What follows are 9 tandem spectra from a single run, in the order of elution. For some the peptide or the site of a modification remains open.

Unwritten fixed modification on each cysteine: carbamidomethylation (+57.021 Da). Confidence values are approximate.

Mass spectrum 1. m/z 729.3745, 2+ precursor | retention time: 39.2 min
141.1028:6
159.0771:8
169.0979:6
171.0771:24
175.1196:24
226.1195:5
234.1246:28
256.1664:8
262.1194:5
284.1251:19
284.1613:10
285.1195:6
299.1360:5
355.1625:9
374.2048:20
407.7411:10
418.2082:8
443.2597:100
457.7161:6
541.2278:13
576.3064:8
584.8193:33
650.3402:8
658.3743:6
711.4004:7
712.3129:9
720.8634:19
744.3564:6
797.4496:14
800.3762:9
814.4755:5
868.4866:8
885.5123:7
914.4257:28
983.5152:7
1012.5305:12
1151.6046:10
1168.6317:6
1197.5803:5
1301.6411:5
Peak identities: none made
Proposed peptide: no reliable match

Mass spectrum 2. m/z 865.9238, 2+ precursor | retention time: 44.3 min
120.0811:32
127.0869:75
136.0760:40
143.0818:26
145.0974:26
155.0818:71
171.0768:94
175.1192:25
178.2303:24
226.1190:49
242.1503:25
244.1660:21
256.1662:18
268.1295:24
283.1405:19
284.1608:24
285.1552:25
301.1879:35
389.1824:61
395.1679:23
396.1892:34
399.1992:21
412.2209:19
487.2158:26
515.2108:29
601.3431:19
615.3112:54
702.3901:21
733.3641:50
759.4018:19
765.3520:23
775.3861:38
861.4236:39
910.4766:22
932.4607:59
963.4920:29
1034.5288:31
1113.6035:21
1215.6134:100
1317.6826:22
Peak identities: 775.39 y7 | 171.08 b2-CH4SO
Proposed peptide: M(ox)SDLSVIGHPIDSESK, probability 0.60

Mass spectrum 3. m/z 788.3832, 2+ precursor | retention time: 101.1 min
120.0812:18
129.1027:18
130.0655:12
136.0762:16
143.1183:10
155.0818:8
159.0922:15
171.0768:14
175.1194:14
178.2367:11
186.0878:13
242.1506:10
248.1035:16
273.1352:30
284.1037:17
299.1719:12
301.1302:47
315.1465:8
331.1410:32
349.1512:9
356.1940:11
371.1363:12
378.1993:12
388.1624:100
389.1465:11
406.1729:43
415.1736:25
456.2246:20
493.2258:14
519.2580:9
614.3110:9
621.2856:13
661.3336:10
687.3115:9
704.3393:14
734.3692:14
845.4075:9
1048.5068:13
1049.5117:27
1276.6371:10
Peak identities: 378.20 y4 | 493.23 y5 | 621.29 y6 | 734.37 y7 | 1048.51 y9 | 301.13 b2 | 415.17 b3 | 129.10 y1-H2O | 845.41 y8-NH3 | 284.10 b2-NH3 | 273.14 a2 | 159.09 imm(W)
Proposed peptide: NWNIWQIQDSSGK, probability 0.99
Modified residues: none | Mass error: +2.6 ppm | Explained intensity: 32% | Backbone bonds with an ion: 7 of 12 | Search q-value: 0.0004 | From protein: Collagen alpha-1(IX) chain (COL9A1, P20849)

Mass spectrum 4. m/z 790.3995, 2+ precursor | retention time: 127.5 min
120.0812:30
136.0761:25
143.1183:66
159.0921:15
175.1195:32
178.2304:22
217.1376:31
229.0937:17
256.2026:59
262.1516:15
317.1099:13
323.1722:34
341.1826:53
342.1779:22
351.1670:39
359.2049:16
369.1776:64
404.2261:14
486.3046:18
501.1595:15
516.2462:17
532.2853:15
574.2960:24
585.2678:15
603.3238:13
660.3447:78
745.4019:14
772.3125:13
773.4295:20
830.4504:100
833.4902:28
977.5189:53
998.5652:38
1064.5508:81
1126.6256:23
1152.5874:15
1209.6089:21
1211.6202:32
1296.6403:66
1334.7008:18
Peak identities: 175.12 y1 | 262.15 y2 | 404.23 y4 | 532.29 y5 | 603.32 y6 | 660.34 y7 | 773.43 y8 | 830.45 y9 | 977.52 y10 | 1064.55 y11 | 1211.62 y12 | 369.18 b4 | 516.25 b5 | 351.17 b4-H2O | 585.27 b6-H2O | 341.18 a4 | 342.18 int AQAA | 120.08 imm(F)
Proposed peptide: (pyro)-QASVFSFGLGAQAASR, probability 0.99
Modified residues: cyclisation to pyroglutamate on the N-terminus | Mass error: +3.4 ppm | Explained intensity: 54% | Backbone bonds with an ion: 11 of 15 | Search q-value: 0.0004 | From protein: Collagen alpha-3(VI) chain (COL6A3, P12111)

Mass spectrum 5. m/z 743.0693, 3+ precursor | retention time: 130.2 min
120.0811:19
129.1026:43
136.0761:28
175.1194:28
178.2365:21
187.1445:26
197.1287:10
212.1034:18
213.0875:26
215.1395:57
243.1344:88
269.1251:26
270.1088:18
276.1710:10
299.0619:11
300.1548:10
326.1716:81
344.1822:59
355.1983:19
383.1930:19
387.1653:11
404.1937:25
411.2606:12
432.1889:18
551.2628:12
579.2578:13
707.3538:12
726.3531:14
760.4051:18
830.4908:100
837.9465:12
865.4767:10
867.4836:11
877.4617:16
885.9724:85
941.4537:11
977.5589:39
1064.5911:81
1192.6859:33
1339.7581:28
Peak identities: 175.12 y1 | 830.49 y7 | 977.56 y8 | 1064.59 y9 | 1192.69 y10 | 1339.76 y11 | 885.97 y15²⁺ | 243.13 b2 | 344.18 b3 | 877.46 y15-NH3²⁺ | 326.17 b3-H2O | 215.14 a2 | 212.10 int PN | 269.13 int PNG | 276.17 int FK | 432.19 int PNGY | 579.26 int PNGYF | 707.35 int PNGYFK | 120.08 imm(F) | 136.08 imm(Y)
Proposed peptide: IETIPNGYFKSFPNLAFIR, probability 0.99
Modified residues: none | Mass error: +1.1 ppm | Explained intensity: 71% | Backbone bonds with an ion: 9 of 18 | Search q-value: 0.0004 | From protein: Prolargin (PRELP, P51888)

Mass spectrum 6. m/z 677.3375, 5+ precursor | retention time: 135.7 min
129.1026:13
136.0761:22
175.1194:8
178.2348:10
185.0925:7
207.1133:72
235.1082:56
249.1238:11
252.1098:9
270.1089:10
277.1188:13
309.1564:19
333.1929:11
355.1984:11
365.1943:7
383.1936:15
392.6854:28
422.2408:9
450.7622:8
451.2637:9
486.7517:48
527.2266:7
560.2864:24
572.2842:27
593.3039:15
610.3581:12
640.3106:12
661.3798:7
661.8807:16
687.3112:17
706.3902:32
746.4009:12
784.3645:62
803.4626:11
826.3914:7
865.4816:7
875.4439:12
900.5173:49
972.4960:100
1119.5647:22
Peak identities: 175.12 y1 | 572.28 y4 | 687.31 y5 | 784.36 y6 | 392.69 y6²⁺ | 610.36 b6 | 865.48 b9 | 422.24 b4-H2O | 270.11 int PDG | 355.20 int GLPS | 383.19 int PDGL | 136.08 imm(Y)
Proposed peptide: KVPDGLPSALEQLYMEHNNVYTVPDSYFR, probability 0.60
Apparently also in the isolation window: NHLVEIPPNLPSSLVELR (3+), giving 252.11 b2 | 365.19 b3 | 593.30 b5 | 706.39 b6 | 803.46 y7 | 900.52 y8

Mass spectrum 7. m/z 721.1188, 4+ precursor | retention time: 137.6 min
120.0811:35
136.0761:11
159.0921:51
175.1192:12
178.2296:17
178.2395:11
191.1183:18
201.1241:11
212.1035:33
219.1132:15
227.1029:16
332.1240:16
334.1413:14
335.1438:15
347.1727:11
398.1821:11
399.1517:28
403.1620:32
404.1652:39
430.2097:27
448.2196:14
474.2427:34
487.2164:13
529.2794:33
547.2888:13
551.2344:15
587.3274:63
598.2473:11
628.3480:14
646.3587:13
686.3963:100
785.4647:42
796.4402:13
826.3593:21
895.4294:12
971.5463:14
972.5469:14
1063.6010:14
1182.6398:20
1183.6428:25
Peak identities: 175.12 y1 | 474.24 y4 | 587.33 y5 | 686.40 y6 | 785.46 y7 | 971.55 y8 | 1182.64 y10 | 219.11 b2 | 347.17 b3 | 448.22 b4 | 547.29 b5 | 646.36 b6 | 430.21 b4-H2O | 529.28 b5-H2O | 628.35 b6-H2O | 191.12 a2 | 201.12 int TV | 212.10 int PN | 227.10 int PE | 398.18 int PNW | 399.15 int DPEG | 598.25 int PEGDAQ | 120.08 imm(F) | 159.09 imm(W) | 972.55 y8+i | 1183.64 y10+i
Proposed peptide: AFQTVVLDPEGDAQIDPNWVVLNQGR, probability 0.90
Modified residues: none | Mass error: +1.9 ppm | Explained intensity: 74% | Backbone bonds with an ion: 12 of 25 | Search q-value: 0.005 | From protein: Cartilage oligomeric matrix protein (COMP, P49747)

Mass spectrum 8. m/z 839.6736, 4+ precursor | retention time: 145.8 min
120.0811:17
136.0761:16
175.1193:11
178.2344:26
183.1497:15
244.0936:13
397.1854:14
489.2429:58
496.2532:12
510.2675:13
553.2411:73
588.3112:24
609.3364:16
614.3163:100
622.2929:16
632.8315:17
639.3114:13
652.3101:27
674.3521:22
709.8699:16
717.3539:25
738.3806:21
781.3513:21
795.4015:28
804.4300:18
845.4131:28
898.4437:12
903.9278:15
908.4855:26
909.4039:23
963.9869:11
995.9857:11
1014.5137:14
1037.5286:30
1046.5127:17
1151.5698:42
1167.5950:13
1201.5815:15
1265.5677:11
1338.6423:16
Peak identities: 175.12 y1 | 553.24 y5 | 652.31 y6 | 781.35 y7 | 909.40 y8 | 903.93 y15²⁺ | 995.99 y17²⁺ | 1046.51 y18²⁺ | 496.25 b5 | 609.34 b6 | 738.38 b7 | 795.40 b8 | 908.49 b9 | 1037.53 b10 | 1151.57 b11 | 1167.60 b21²⁺ | 489.24 y5-CH4SO | 588.31 y6-CH4SO | 717.35 y7-CH4SO | 845.41 y8-CH4SO | 1201.58 y11-CH4SO | 1338.64 y12-CH4SO | 963.99 y17-CH4SO²⁺ | 1014.51 y18-CH4SO²⁺ | 244.09 int EN | 397.19 int PNNA | 510.27 int PNNAL | 639.31 int PNNALE | 136.08 imm(Y)
Proposed peptide: VPNNALEGLENLTALYLQHNEIQEVGSSM(ox)R, probability 0.85 / PVNNALEGLENLTALYLQHNEIQEVGSSM(ox)R, probability 0.15
Modified residues: oxidation on M29 | Mass error: +4.1 ppm | Explained intensity: 71% | Backbone bonds with an ion: 16 of 29 | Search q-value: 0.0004 | From protein: Fibromodulin (FMOD, Q06828)

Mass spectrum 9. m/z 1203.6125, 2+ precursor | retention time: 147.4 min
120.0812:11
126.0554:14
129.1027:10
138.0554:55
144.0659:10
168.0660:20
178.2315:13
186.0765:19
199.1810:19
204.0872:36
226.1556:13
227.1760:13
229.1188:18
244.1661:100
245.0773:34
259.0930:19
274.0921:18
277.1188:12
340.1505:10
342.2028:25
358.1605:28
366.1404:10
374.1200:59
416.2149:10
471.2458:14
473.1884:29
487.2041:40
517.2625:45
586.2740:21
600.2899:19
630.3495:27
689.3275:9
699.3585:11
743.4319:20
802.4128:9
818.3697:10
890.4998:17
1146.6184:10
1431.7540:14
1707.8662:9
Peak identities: 244.17 y2 | 416.21 y4 | 517.26 y5 | 630.35 y6 | 743.43 y7 | 890.50 y8 | 1146.62 y10 | 1431.75 y13 | 1707.87 y15 | 227.18 b2 | 342.20 b3 | 471.25 b4 | 600.29 b5 | 699.36 b6 | 129.10 y1-H2O | 226.16 y2-H2O | 199.18 a2 | 229.12 int LD | 245.08 int DE | 259.09 int EE | 277.12 int FE | 340.15 int LDE-H2O | 358.16 int LDE | 374.12 int DEE | 473.19 int DEEV | 487.20 int LDEE | 120.08 imm(F)
Proposed peptide: ILDEEVFEGDIQQFLITGDPK, probability 0.99
Modified residues: none | Mass error: +4.2 ppm | Explained intensity: 72% | Backbone bonds with an ion: 13 of 20 | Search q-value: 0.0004 | From protein: Collagen alpha-1(XI) chain (COL11A1, P12107)

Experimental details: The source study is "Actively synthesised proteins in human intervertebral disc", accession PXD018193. Sample species: Homo sapiens. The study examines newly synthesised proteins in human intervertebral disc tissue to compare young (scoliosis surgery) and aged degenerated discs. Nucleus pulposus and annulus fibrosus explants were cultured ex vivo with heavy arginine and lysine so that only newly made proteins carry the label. Disc explants cultured 7 days in hypoxia with Arg6/Lys4 SILAC medium; pulverised, GuHCl extraction, ethanol precipitation, TCEP/iodoacetamide, Trypsin/LysC digestion; nanoLC C18 50 cm, Orbitrap Fusion Lumos positive DDA HCD. The sample: material: annulus fibrosus; clinical group: adolescent idiopathic scoliosis (young, non-degenerated); treatment: ex vivo explant culture with heavy arginine and lysine in hypoxia (1% oxygen); time: 7 days; medium: arginine- and lysine-free alpha-MEM with 10% dialysed FBS, Arg6 and Lys4. Peptides were generated by digestion with trypsin. For these measurements the instrument was Orbitrap Fusion Lumos and fragmentation was done by HCD.